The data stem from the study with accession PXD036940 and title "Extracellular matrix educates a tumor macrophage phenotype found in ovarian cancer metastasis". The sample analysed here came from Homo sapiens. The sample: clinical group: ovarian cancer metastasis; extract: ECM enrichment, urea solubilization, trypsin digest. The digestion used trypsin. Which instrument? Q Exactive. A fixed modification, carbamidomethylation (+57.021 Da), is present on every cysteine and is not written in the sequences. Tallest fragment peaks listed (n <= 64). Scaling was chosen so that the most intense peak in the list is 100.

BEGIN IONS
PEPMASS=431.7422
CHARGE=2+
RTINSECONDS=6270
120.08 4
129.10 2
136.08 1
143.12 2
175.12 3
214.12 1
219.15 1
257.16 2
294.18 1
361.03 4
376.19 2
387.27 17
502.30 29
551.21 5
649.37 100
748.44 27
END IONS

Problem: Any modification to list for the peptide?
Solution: Modifications to report: none.

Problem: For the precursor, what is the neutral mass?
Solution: By the relation M = (m/z − 1.00728) × 2, M is 861.470 Da.

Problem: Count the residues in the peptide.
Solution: The peptide is 7 residues long.

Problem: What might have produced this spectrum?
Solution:
  NVFDLVR: 99%

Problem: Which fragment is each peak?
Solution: 120.08 [imm. F] | 175.12 [y1] | 214.12 [b2] | 257.16 [y2-NH3] | 376.19 [internal FDL] | 387.27 [y3] | 502.30 [y4] | 649.37 [y5] | 748.44 [y6]

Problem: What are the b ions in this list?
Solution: b2.